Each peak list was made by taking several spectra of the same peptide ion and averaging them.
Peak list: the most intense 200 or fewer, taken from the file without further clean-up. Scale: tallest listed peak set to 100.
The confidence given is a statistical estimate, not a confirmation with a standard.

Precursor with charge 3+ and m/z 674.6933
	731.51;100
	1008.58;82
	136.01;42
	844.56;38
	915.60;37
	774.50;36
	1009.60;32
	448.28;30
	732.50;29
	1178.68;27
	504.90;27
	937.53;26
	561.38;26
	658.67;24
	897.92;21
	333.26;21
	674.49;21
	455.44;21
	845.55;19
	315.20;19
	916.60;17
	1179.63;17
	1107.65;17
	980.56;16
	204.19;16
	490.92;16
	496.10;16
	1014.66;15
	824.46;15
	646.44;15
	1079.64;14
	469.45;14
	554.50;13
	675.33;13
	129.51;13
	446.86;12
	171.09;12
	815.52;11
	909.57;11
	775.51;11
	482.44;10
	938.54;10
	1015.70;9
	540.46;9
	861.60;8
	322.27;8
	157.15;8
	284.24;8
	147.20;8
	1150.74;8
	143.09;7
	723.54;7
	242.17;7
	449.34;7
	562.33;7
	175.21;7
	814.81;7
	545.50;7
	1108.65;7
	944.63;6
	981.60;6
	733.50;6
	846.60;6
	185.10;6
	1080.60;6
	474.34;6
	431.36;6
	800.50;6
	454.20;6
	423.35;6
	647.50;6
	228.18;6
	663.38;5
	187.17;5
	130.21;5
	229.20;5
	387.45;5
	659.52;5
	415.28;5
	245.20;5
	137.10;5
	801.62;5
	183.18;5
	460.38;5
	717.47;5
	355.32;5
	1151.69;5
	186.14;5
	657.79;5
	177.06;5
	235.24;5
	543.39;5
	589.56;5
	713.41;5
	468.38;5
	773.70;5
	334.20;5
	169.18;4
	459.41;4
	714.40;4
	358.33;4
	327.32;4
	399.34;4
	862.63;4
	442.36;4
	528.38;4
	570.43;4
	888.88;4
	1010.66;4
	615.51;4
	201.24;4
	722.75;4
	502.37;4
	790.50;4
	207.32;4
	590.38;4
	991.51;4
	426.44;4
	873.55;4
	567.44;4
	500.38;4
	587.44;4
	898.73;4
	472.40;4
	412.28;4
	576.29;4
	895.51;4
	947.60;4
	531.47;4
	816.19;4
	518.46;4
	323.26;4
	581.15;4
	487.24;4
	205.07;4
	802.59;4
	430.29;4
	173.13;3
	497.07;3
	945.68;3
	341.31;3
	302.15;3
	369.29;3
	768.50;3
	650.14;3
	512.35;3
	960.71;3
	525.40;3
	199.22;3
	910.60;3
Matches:
- GFIRGDQYAVALGLLDEGK | very strong
Modifications: none
Calculated mass: 2021.0582 Da
Bonds covered: 13 of 18
Fragment annotation: [(147.20, "y1"), (204.19, "y2"), (333.26, "y3"), (448.28, "y4"), (561.38, "y5"), (731.51, "y7"), (844.56, "y8"), (915.60, "y9"), (1014.66, "y10"), (474.34, "b4"), (531.47, "b5"), (774.50, "b7"), (937.53, "b8"), (469.45, "b8++"), (1008.58, "b9"), (504.90, "b9++"), (1107.65, "b10"), (554.50, "b10++"), (1178.68, "b11"), (315.20, "y3-H2O"), (430.29, "y4-H2O"), (646.44, "b6 or b12++"), (909.57, "y17++ or a8"), (136.01, "Y immonium"), (562.33, "y5 isotope"), (732.50, "y7 isotope"), (775.51, "b7 isotope"), (916.60, "y9 isotope"), (1009.60, "b9 isotope"), (1015.70, "y10 isotope"), (1108.65, "b10 isotope"), (1179.63, "b11 isotope")]

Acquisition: The sample was taken from Zea mays. Spectra were acquired by HCD fragmentation. Expect fragment mass errors of up to 0.5 m/z.